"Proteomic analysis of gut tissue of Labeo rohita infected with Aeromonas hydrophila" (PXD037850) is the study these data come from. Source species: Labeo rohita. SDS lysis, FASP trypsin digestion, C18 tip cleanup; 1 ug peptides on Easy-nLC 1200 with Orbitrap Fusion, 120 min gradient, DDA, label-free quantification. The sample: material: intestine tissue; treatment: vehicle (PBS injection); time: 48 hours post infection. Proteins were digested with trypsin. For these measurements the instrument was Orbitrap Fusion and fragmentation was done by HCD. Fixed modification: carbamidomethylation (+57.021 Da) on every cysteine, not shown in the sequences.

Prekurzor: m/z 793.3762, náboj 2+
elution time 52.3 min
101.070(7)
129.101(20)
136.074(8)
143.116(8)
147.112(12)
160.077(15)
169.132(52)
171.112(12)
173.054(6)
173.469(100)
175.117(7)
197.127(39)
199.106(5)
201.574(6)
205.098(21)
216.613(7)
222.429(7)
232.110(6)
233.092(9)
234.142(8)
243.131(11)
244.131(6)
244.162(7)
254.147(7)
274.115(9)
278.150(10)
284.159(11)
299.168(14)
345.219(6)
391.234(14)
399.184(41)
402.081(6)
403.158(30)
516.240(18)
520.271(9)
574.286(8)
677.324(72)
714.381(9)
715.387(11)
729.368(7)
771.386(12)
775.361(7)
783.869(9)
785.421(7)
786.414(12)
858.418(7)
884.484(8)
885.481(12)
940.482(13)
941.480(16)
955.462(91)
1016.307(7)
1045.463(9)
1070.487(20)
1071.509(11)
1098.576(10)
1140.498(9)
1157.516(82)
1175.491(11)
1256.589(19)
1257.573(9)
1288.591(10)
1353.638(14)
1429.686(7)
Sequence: MTPVSDPSSYSSLSK
Probability correct: 99%
Modifications: none | Formula: C67H108N16O26S | Calculated mass: 1584.7341 Da | Bonds covered: 9 of 14 | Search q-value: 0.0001 | Measured neutral mass: 1584.738 Da | Residues the ladder does not order: M1-T2, S9-L13
Annotation: 955.462 [y9], 1157.516 [y11], 677.324 [y13 2+], 399.184 [internal PVSD], 205.098 [a2], 129.101 [y1-H2O], 1070.487 [y10], 1256.589 [y12], 516.240 [b5], 1353.638 [y13], 771.386 [y7], 147.112 [y1], 284.159 [internal PVS], 1140.498 [y11-NH3], 233.092 [b2], 136.074 [immonium Y], 234.142 [y2], 858.418 [y8]